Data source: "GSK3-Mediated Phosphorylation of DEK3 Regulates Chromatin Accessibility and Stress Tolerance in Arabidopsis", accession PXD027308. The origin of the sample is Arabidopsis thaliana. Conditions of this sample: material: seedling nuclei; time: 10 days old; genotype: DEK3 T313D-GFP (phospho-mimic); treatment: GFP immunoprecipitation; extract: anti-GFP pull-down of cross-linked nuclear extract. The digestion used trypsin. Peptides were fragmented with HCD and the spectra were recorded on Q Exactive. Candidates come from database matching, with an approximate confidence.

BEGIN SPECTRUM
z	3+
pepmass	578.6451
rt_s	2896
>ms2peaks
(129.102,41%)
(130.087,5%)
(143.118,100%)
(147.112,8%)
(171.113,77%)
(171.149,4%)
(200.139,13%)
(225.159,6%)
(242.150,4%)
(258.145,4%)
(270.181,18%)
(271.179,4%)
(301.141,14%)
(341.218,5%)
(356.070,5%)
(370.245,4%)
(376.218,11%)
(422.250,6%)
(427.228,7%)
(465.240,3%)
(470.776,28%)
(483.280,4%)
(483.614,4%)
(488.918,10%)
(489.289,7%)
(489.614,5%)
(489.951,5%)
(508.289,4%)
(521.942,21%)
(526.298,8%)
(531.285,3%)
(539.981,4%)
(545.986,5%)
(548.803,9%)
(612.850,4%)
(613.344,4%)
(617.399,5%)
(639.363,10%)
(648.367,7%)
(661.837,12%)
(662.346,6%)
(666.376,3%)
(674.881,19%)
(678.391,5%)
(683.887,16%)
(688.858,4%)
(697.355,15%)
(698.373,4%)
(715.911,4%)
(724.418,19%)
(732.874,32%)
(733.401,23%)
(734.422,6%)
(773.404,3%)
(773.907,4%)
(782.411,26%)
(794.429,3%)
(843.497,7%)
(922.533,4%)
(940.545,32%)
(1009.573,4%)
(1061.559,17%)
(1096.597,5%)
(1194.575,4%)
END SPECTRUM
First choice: AVVAAKSS[+79.9663]PPEKITQK
ID confidence: 0.90
Could also be: AVVAAKS[+79.9663]SPPEKITQK 0.10
Molecular formula: C73H129N20O26P
Calculated monoisotopic mass: 1732.9125 Da
Bonds covered: 10 of 15
Observed mass: 1732.913 Da
Order taken from the database: A1-V2, S7-S8, P10-E11, K12-I13, T14-Q15
Fragment annotation, taking the likeliest candidate: 143.118 (a2), 171.113 (b2), 129.102 (y1-18), 732.874 (y13^2+), 940.545 (y8), 470.776 (y8^2+), 782.411 (y14^2+), 521.942 (y14^3+), 270.181 (b3), 683.887 (y13-98^2+), 697.355 (y12^2+), 200.139 (int. AK), 661.837 (y11^2+), 376.218 (y3), 488.918 (y13^3+), 548.803 (y10-98^2+), 147.112 (y1), 648.367 (y12-98^2+), 843.497 (y7), 422.250 (y7^2+), 130.087 (y1-17), 1096.597 (y10-98), 341.218 (b4), 617.399 (y5), 545.986 (precursor-98^3+), 242.150 (int. VAA), 1194.575 (y10), 773.907 (y14-18^2+ iso1), 370.245 (int. VAAK), 922.533 (y8-18), 258.145 (y2-17), 612.850 (y11-98^2+), 1009.573 (y9-98), 773.404 (y14-18^2+)